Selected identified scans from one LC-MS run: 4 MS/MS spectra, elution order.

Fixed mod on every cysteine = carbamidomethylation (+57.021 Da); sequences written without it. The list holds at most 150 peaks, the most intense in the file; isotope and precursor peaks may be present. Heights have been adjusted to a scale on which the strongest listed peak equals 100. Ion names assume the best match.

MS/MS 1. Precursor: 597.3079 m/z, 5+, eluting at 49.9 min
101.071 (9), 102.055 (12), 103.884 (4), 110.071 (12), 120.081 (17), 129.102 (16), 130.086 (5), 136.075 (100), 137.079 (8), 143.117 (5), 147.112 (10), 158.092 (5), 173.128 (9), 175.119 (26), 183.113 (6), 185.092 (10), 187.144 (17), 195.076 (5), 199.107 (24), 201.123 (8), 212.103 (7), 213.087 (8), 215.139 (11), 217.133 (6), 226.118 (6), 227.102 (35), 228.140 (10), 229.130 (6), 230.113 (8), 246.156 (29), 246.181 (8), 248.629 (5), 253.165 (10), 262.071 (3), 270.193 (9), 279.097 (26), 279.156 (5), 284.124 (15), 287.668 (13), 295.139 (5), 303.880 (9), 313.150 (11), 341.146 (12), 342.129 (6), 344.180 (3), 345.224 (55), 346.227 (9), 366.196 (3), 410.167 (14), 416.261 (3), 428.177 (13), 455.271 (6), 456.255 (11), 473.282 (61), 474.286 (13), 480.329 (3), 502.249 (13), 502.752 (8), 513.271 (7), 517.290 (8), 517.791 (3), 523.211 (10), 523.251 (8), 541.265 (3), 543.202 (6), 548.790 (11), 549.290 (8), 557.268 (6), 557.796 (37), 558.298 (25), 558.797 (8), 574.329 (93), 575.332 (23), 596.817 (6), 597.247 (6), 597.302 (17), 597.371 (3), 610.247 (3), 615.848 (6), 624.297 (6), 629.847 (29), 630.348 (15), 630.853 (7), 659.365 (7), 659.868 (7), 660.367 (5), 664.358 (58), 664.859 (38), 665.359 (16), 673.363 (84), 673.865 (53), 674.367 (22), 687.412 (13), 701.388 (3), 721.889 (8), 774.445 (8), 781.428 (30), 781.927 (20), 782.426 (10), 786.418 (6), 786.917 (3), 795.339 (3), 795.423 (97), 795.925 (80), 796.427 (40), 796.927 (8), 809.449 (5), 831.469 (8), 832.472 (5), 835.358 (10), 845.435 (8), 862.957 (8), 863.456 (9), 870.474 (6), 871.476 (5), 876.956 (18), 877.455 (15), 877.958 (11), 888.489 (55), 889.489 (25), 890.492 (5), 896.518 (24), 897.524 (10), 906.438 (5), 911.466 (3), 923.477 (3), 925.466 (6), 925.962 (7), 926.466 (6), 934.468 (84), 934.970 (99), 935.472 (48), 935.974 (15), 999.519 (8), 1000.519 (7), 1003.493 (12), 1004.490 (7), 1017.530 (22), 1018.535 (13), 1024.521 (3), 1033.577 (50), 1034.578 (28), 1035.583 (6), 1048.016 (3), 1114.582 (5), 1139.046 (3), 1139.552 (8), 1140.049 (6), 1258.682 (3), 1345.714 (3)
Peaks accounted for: 101.071 imm(Q), 102.055 imm(E), 110.071 imm(H), 120.081 imm(F), 136.075 imm(Y), 137.079 imm(Y) isotope, 158.092 y1-NH3, 173.128 int SL-CO, 175.119 y1, 183.113 int SL-H2O, 185.092 int SP, 187.144 int LT-CO, 199.107 int PE-CO, 201.123 int SL, 212.103 int TQ-H2O, 213.087 int DP, 215.139 int LT, 226.118 int PQ, 227.102 int PE, 229.130 y2-NH3, 230.113 int TQ, 246.156 y2, 253.165 b2-NH3, 270.193 b2, 279.097 int YD, 279.156 y5-NH3²⁺, 284.124 int PEG, 287.668 y5²⁺, 295.139 int PQS-H2O, 313.150 int PQS, 341.146 int PEGG, 342.129 int DPE, 345.224 y3, 346.227 y3 isotope, 428.177 int PEGGS, 455.271 y4-H2O, 456.255 y4-NH3, 473.282 y4, 474.286 y4 isotope, 480.329 b4, 517.290 b9²⁺, 517.791 b9²⁺ isotope, 548.790 y11-H2O²⁺, 549.290 y11-H2O²⁺ isotope, 557.268 int PQSPF, 557.796 y11²⁺, 558.298 y11²⁺ isotope, 558.797 y11²⁺ 2nd isotope, 574.329 y5, 575.332 y5 isotope, 629.847 b11²⁺, 630.348 b11²⁺ isotope, 630.853 b11²⁺ 2nd isotope, 664.358 b12-H2O²⁺, 664.859 b12-H2O²⁺ isotope, 665.359 b12-H2O²⁺ 2nd isotope, 673.363 b12²⁺, 673.865 b12²⁺ isotope, 674.367 b12²⁺ 2nd isotope, 687.412 y6, 721.889 b13²⁺, 774.445 y7, 786.418 b14-H2O²⁺, 786.917 b14-H2O²⁺ isotope, 795.423 b14²⁺, 795.925 b14²⁺ isotope, 796.427 b14²⁺ 2nd isotope, 796.927 b14²⁺ 3rd isotope, 831.469 y8, 832.472 y8 isotope, 870.474 y9-H2O, 871.476 y9-H2O isotope, 876.956 b15²⁺, 877.455 b15²⁺ isotope, 877.958 b15²⁺ 2nd isotope, 888.489 y9, 889.489 y9 isotope, 890.492 y9 2nd isotope, 896.518 b8, 897.524 b8 isotope, 925.466 b16-H2O²⁺, 925.962 b16-H2O²⁺ isotope, 926.466 b16-H2O²⁺ 2nd isotope, 934.468 b16²⁺, 934.970 b16²⁺ isotope, 935.472 b16²⁺ 2nd isotope, 935.974 b16²⁺ 3rd isotope, 999.519 y10-H2O, 1000.519 y10-H2O isotope, 1017.530 y10, 1018.535 y10 isotope, 1033.577 b9, 1034.578 b9 isotope, 1035.583 b9 2nd isotope, 1114.582 y11, 1139.046 b21-H2O²⁺, 1139.552 b21-H2O²⁺ isotope, 1140.049 b21-H2O²⁺ 2nd isotope, 1258.682 b11, 1345.714 b12
Proposed peptides:
- IRPLTSLDHPQSPFYDPEGGSITQVAR selected as M+1 - near certain, 99%
Matched intensity: 85%
Bond coverage: 20 of 26
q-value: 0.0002

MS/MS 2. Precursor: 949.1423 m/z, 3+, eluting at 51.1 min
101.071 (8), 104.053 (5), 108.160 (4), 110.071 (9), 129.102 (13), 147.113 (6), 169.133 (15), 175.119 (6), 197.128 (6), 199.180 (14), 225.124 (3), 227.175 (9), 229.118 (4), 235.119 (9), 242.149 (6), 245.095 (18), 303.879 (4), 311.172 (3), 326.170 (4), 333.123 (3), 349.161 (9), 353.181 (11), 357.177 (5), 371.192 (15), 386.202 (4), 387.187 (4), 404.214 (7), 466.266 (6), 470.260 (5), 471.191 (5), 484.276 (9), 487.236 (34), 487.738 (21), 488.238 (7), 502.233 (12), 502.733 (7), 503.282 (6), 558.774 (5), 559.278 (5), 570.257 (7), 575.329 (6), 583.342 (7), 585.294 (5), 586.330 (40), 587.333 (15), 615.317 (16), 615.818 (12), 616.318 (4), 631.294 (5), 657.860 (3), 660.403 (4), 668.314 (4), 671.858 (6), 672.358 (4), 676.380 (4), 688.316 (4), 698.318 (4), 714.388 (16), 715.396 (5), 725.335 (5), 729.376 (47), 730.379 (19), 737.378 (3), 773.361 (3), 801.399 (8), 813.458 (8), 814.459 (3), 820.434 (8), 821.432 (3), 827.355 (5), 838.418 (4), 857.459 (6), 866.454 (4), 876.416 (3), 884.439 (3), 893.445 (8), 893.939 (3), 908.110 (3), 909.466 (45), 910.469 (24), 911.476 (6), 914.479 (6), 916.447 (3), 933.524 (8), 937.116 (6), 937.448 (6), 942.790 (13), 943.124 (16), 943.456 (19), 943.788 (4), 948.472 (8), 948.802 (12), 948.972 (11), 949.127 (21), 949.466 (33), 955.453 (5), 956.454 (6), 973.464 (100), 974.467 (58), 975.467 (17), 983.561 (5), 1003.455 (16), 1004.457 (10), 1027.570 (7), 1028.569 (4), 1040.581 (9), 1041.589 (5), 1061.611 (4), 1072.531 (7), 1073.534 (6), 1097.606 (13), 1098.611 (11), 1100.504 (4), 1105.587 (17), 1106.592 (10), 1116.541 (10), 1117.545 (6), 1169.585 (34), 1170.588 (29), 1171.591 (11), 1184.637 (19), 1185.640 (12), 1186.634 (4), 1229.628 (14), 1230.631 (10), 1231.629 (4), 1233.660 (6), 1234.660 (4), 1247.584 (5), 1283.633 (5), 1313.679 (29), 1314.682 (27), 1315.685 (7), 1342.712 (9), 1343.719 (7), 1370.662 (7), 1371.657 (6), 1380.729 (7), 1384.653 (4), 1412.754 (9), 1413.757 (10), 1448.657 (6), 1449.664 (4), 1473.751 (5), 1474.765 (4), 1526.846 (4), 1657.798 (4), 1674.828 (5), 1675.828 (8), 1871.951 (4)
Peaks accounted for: 101.071 imm(Q), 104.053 imm(M), 110.071 imm(H), 129.102 y1-H2O, 147.113 y1, 169.133 int PV-CO, 197.128 int PV, 199.180 a2, 227.175 b2, 229.118 int DL, 235.119 int PH, 242.149 int AGL, 245.095 int PM[Oxidation], 311.172 int NPV, 326.170 int PEV, 333.123 int MSN, 349.161 int PHN, 357.177 int EVQ, 386.202 y3-H2O, 387.187 y3-NH3, 404.214 y3, 471.191 int PM[Oxidation]PE, 487.236 y8²⁺, 487.738 y8²⁺ isotope, 488.238 y8²⁺ 2nd isotope, 503.282 y4, 570.257 int PM[Oxidation]PEV, 575.329 b5, 585.294 y10²⁺, 615.317 b12²⁺, 615.818 b12²⁺ isotope, 616.318 b12²⁺ 2nd isotope, 631.294 int PHNPNA, 671.858 b13²⁺, 672.358 b13²⁺ isotope, 698.318 int PM[Oxidation]PEVQ, 729.376 y6, 730.379 y6 isotope, 737.378 b14²⁺, 857.459 b8, 876.416 y7, 909.466 y8-CH4SO, 910.469 y8-CH4SO isotope, 911.476 y8-CH4SO 2nd isotope, 914.479 b9, 942.790 precursor-NH3³⁺, 943.124 precursor-NH3³⁺ isotope, 943.456 precursor-NH3³⁺ 2nd isotope, 943.788 precursor-NH3³⁺ 3rd isotope, 948.472 precursor³⁺, 948.802 precursor³⁺ isotope, 955.453 y8-H2O, 956.454 y8-H2O isotope, 973.464 y8, 974.467 y8 isotope, 975.467 y8 2nd isotope, 1027.570 b10, 1028.569 b10 isotope, 1072.531 y9, 1073.534 y9 isotope, 1105.587 y10-CH4SO, 1106.592 y10-CH4SO isotope, 1169.585 y10, 1170.588 y10 isotope, 1171.591 y10 2nd isotope, 1229.628 b12, 1230.631 b12 isotope, 1231.629 b12 2nd isotope, 1283.633 y11, 1342.712 b13, 1343.719 b13 isotope, 1370.662 y12, 1371.657 y12 isotope, 1473.751 b14, 1474.765 b14 isotope, 1657.798 b16-NH3, 1674.828 b16, 1675.828 b16 isotope
Proposed peptides:
- LIPHNPNAGLSDLMSNPVPM[Oxidation]PEVQEK selected as M+2 - near certain, 98%
Matched intensity: 61%
Bond coverage: 17 of 25
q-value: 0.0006

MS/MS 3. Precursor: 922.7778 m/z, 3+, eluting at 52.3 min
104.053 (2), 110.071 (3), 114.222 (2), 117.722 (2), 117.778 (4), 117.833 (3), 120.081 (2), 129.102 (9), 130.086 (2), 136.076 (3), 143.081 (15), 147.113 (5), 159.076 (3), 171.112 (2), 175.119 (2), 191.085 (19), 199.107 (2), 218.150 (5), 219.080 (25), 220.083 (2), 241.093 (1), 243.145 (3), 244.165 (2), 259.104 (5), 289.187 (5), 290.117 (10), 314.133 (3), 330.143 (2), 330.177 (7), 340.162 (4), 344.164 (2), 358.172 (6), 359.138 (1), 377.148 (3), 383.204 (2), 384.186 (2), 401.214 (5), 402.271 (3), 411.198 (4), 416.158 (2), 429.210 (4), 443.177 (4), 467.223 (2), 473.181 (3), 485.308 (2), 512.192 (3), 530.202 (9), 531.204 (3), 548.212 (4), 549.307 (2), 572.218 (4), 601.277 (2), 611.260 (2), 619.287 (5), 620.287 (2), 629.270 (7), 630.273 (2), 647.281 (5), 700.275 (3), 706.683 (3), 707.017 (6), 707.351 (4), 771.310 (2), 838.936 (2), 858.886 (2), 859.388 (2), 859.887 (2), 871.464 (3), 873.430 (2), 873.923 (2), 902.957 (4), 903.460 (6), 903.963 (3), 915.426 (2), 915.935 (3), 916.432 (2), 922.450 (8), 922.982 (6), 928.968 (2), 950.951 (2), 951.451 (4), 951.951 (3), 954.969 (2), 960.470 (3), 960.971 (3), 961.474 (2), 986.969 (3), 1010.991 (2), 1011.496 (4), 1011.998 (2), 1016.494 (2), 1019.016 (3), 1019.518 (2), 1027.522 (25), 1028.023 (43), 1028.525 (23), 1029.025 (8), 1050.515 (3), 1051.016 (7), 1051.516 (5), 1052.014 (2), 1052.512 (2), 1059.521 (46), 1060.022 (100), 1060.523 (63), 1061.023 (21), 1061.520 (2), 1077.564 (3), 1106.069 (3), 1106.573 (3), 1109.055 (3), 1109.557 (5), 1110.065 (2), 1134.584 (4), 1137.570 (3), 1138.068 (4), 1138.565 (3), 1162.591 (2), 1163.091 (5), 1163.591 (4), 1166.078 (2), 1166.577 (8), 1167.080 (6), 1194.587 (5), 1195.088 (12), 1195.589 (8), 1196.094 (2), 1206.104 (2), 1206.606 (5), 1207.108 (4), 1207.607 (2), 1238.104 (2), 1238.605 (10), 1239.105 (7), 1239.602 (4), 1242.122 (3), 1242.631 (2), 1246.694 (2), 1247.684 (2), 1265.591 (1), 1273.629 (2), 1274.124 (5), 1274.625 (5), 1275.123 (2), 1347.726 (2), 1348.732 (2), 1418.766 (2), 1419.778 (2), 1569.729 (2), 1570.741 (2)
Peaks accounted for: 104.053 imm(M), 129.102 y1-H2O, 130.086 y1-NH3, 147.113 y1, 191.085 a2, 218.150 y2, 219.080 b2, 220.083 b2 isotope, 259.104 int SGGG, 289.187 y3, 290.117 b3, 314.133 int PTD, 358.172 int QATG, 359.138 b4-H2O, 377.148 b4, 402.271 y4, 416.158 b5-H2O, 443.177 int PTDE, 473.181 b6-H2O, 485.308 y5-CH4SO, 530.202 b7-H2O, 531.204 b7-H2O isotope, 548.212 b7, 549.307 y5, 572.218 int PTDEE, 619.287 a8, 620.287 a8 isotope, 629.270 b8-H2O, 630.273 b8-H2O isotope, 647.281 b8, 700.275 int PTDEEQ, 902.957 y16²⁺, 903.460 y16²⁺ isotope, 903.963 y16²⁺ 2nd isotope, 960.470 y17²⁺, 960.971 y17²⁺ isotope, 961.474 y17²⁺ 2nd isotope, 1010.991 y18²⁺, 1011.496 y18²⁺ isotope, 1011.998 y18²⁺ 2nd isotope, 1027.522 y19-CH4SO²⁺, 1028.023 y19-CH4SO²⁺ isotope, 1028.525 y19-CH4SO²⁺ 2nd isotope, 1029.025 y19-CH4SO²⁺ 3rd isotope, 1050.515 y19-H2O²⁺, 1051.016 y19-NH3²⁺, 1051.516 y19-NH3²⁺ isotope, 1052.014 y19-NH3²⁺ 2nd isotope, 1052.512 y19-NH3²⁺ 3rd isotope, 1059.521 y19²⁺, 1060.022 y19²⁺ isotope, 1060.523 y19²⁺ 2nd isotope, 1061.023 y19²⁺ 3rd isotope, 1109.055 y20²⁺, 1109.557 y20²⁺ isotope, 1110.065 y20²⁺ 2nd isotope, 1137.570 y21²⁺, 1138.068 y21²⁺ isotope, 1138.565 y21²⁺ 2nd isotope, 1162.591 y23-CH4SO²⁺, 1163.091 y23-CH4SO²⁺ isotope, 1163.591 y23-CH4SO²⁺ 2nd isotope, 1166.078 y22²⁺, 1166.577 y22²⁺ isotope, 1167.080 y22²⁺ 2nd isotope, 1194.587 y23²⁺, 1195.088 y23²⁺ isotope, 1195.589 y23²⁺ 2nd isotope, 1196.094 y23²⁺ 3rd isotope, 1206.104 y24-CH4SO²⁺, 1206.606 y24-CH4SO²⁺ isotope, 1207.108 y24-CH4SO²⁺ 2nd isotope, 1207.607 y24-CH4SO²⁺ 3rd isotope, 1238.104 y24²⁺, 1238.605 y24²⁺ isotope, 1239.105 y24²⁺ 2nd isotope, 1239.602 y24²⁺ 3rd isotope, 1273.629 y25²⁺, 1274.124 y25²⁺ isotope, 1274.625 y25²⁺ 2nd isotope, 1275.123 y25²⁺ 3rd isotope, 1347.726 y12, 1348.732 y12 isotope, 1418.766 y13, 1419.778 y13 isotope
Proposed peptides:
- SMASGGGVPTDEEQATGLEREIM[Oxidation]LAAK selected as M+2 - near certain, 99%
Matched intensity: 78%
Bond coverage: 17 of 26
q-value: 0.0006

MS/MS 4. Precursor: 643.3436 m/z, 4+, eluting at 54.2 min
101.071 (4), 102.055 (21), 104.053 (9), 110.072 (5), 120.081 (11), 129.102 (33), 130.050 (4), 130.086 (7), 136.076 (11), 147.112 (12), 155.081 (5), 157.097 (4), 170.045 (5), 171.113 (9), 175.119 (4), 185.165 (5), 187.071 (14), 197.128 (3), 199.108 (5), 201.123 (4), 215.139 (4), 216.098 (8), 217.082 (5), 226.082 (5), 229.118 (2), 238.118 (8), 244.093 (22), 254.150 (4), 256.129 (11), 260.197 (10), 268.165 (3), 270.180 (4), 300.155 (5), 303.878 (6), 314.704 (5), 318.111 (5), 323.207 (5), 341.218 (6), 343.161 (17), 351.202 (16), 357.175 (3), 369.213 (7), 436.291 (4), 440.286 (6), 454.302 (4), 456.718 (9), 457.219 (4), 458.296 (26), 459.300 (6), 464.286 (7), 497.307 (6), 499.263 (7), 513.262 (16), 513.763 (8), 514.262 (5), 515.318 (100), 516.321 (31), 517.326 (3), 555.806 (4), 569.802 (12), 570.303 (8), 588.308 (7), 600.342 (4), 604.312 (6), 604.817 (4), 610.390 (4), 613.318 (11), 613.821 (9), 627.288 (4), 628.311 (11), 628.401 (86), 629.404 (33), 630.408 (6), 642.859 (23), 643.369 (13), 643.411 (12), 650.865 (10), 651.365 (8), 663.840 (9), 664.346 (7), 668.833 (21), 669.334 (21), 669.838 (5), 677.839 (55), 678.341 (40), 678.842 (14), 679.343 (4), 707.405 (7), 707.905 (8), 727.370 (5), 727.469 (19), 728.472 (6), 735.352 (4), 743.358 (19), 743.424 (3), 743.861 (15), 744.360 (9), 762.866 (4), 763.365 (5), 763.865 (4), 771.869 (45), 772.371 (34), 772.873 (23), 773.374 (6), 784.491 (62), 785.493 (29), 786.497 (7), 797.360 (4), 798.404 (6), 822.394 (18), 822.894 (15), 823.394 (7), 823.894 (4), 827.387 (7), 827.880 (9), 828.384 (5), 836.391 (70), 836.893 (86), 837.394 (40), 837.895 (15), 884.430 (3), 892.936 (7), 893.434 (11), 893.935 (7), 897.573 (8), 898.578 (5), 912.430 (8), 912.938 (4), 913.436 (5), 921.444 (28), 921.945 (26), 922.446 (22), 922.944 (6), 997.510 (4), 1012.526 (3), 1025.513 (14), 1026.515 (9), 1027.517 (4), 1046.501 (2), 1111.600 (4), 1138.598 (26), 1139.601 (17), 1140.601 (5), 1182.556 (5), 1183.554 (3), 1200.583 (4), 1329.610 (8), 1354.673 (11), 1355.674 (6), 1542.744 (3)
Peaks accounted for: 102.055 imm(E), 104.053 imm(M), 110.072 imm(H), 120.081 imm(F), 129.102 y1-H2O, 130.086 y1-NH3, 147.112 y1, 155.081 int GP, 157.097 int GV, 171.113 int LG, 187.071 int GE, 197.128 int TI-H2O, 199.108 int PT, 201.123 int IS, 215.139 int TI, 216.098 a2, 217.082 int SE, 226.082 b2-H2O, 229.118 int EV, 238.118 int GPT-H2O, 244.093 b2, 256.129 int GPT, 260.197 y2, 268.165 int LGP, 270.180 int LGV, 300.155 int GEL, 314.704 y6²⁺, 318.111 int EMG, 343.161 b3, 357.175 int GELG, 369.213 int LGPT, 440.286 y4-H2O, 456.718 b7²⁺, 457.219 b7²⁺ isotope, 458.296 y4, 459.300 y4 isotope, 497.307 y5-H2O, 513.262 b8²⁺, 513.763 b8²⁺ isotope, 514.262 b8²⁺ 2nd isotope, 515.318 y5, 516.321 y5 isotope, 517.326 y5 2nd isotope, 569.802 b9²⁺, 570.303 b9²⁺ isotope, 604.312 b10-H2O²⁺, 604.817 b10-H2O²⁺ isotope, 610.390 y6-H2O, 613.318 b10²⁺, 613.821 b10²⁺ isotope, 627.288 b5, 628.401 y6, 629.404 y6 isotope, 630.408 y6 2nd isotope, 668.833 b11-H2O²⁺, 669.334 b11-H2O²⁺ isotope, 669.838 b11-H2O²⁺ 2nd isotope, 677.839 b11²⁺, 678.341 b11²⁺ isotope, 678.842 b11²⁺ 2nd isotope, 679.343 b11²⁺ 3rd isotope, 727.469 y7, 728.472 y7 isotope, 743.358 b12²⁺, 743.861 b12²⁺ isotope, 744.360 b12²⁺ 2nd isotope, 762.866 b13-H2O²⁺, 763.365 b13-H2O²⁺ isotope, 763.865 b13-H2O²⁺ 2nd isotope, 771.869 b13²⁺, 772.371 b13²⁺ isotope, 772.873 b13²⁺ 2nd isotope, 773.374 b13²⁺ 3rd isotope, 784.491 y8, 785.493 y8 isotope, 786.497 y8 2nd isotope, 827.387 b14-H2O²⁺, 827.880 b14-NH3²⁺, 828.384 b14-NH3²⁺ isotope, 836.391 b14²⁺, 836.893 b14²⁺ isotope, 837.394 b14²⁺ 2nd isotope, 837.895 b14²⁺ 3rd isotope, 884.430 a7, 892.936 b15²⁺, 893.434 b15²⁺ isotope, 893.935 b15²⁺ 2nd isotope, 897.573 y9, 898.578 y9 isotope, 912.430 b7, 913.436 b7 isotope, 921.444 b16²⁺, 921.945 b16²⁺ isotope, 922.446 b16²⁺ 2nd isotope, 922.944 b16²⁺ 3rd isotope, 1025.513 b8, 1026.515 b8 isotope, 1027.517 b8 2nd isotope, 1138.598 b9, 1139.601 b9 isotope, 1140.601 b9 2nd isotope, 1354.673 b11, 1355.674 b11 isotope, 1542.744 b13
Proposed peptides:
- NEVFHREIISEMGELGVLGPTIK selected as M+2 - near certain, 99%
Matched intensity: 83%
Bond coverage: 18 of 22
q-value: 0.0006

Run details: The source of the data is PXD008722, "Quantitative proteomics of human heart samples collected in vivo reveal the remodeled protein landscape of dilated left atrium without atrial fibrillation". Taxon: Homo sapiens. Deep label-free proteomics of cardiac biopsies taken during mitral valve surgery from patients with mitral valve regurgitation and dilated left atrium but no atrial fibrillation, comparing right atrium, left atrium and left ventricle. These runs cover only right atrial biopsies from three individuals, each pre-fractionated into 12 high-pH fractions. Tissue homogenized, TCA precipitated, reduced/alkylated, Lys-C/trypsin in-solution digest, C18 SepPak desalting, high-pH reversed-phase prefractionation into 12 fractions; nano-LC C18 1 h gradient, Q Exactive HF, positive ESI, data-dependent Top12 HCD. Conditions of this sample: material: right atrium biopsy; clinical group: mitral valve regurgitation; fraction: 3. The proteins had been digested by trypsin. Method used for fragmentation: HCD.